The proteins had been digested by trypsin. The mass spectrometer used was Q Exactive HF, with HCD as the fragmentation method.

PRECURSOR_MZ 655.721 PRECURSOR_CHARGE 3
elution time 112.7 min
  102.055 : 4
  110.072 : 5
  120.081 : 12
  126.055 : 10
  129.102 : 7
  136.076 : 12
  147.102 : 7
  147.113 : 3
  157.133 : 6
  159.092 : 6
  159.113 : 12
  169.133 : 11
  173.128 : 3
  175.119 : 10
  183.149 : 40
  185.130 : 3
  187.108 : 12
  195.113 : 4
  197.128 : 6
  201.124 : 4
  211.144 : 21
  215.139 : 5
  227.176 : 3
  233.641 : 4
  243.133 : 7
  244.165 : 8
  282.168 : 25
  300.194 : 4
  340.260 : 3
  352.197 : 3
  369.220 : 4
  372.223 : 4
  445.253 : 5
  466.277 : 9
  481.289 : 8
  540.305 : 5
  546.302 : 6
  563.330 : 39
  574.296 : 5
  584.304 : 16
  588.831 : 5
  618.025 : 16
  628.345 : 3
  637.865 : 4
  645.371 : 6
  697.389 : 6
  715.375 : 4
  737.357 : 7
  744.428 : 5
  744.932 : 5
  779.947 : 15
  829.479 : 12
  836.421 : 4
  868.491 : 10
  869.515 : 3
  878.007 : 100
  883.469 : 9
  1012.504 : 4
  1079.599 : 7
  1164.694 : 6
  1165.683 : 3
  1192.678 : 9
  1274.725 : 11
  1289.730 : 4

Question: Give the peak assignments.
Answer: y1 175.119, y3 369.220, y4 466.277, y4^2 233.641, y5 563.330, y5^2 282.168, y12 1274.725, y12^2 637.865, y14^2 744.428, y15^2 779.947, y16^2 829.479, y17^2 878.007, y18^3 618.025, b2 211.144, b13 1289.730, b13^2 645.371, y3-NH3 352.197, y5-NH3 546.302, a2 183.149, int(PV-CO) 169.133, int(PP) 195.113, int(PV) 197.128, int(PVAGR) 481.289, immonium F 120.081, y14^2 isotope 744.932

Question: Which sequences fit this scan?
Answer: LPPVAGRPPLFSGIPPPPR (confident)